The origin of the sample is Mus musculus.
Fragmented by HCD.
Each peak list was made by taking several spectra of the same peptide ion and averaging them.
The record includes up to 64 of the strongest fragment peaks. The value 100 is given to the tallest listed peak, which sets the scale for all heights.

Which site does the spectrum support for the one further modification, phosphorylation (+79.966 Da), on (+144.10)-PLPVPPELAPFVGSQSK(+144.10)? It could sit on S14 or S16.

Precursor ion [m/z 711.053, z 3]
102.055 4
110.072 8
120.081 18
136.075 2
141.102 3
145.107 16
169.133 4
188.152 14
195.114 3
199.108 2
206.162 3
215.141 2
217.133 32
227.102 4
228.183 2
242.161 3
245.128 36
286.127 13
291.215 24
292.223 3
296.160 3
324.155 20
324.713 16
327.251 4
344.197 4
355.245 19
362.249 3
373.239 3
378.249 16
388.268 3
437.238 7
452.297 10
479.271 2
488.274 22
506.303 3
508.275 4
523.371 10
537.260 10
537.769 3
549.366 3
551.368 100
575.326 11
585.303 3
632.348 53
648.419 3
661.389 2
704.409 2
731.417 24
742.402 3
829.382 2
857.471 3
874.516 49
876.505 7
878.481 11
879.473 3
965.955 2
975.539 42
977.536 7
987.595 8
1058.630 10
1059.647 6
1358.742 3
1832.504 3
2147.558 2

Position of the modification: S14. Written out: (+144.10)-PLPVPPELAPFVGS(+79.97)QSK(+144.10). S14, not S16, is consistent with y2 at 378.249 and y3 at 506.303.

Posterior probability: 99%
Ions assigned: 291.215 (y1), 378.249 (y2), 506.303 (y3), 829.382 (y6), 537.260 (y8^2), 242.161 (b1), 355.245 (b2), 452.297 (b3), 551.368 (b4), 648.419 (b5), 874.516 (b7), 987.595 (b8), 1058.630 (b9), 575.326 (y4-H3PO4), 632.348 (y5-H3PO4), 731.417 (y6-H3PO4), 878.481 (y7-H3PO4), 975.539 (y8-H3PO4), 488.274 (y8-H3PO4^2), 327.251 (a2), 523.371 (a4), 195.114 (PP internal), 199.108 (PE-CO internal), 217.133 (PF-CO internal), 227.102 (PE internal), 245.128 (PF internal), 324.155 (PPE internal), 344.197 (PFV internal), 437.238 (PPEL internal), 508.275 (PPELA internal), 102.055 (immonium E), 120.081 (immonium F), 145.107 (cleaved tag), 292.223 (y1 13C), 537.769 (y8^2 13C), 879.473 (y7-H3PO4 13C), 1059.647 (b9 13C)